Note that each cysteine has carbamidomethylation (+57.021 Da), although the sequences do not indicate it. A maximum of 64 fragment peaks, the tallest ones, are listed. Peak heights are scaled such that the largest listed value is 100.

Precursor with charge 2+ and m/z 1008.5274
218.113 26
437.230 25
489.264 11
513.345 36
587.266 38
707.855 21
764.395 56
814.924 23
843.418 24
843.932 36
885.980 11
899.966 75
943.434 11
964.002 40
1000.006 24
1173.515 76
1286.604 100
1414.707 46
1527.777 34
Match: MGHRQWFTEIKITGIQA
Match confidence: near certain
Modified residues: none; Theoretical neutral mass: 2015.0411 Da; Intensity explained: 85%; Bonds covered: 9 of 16; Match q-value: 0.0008; Protein's organism: Pseudomonas putida; Neutral mass: 2015.040 Da
Fragment annotation:
y2 218.11
y5 489.26
b7 943.43
b9 1173.52
b9++ 587.27
b10 1286.60
b11 1414.71
b11++ 707.86
b12 1527.78
b12++ 764.40
b13++ 814.92
b14++ 843.42
b15++ 899.97
b16++ 964.00
precursor-NH3++ 1000.01

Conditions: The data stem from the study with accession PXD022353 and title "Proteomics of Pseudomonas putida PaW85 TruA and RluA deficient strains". The origin of the sample is Pseudomonas putida KT2440. Sample details: strain: PaW85 (KT2440 isogenic); material: whole cells; genotype: wild type; medium: M9 glucose + casamino acids; time: mid-log phase. Proteins were digested with trypsin. Which instrument? LTQ Orbitrap XL.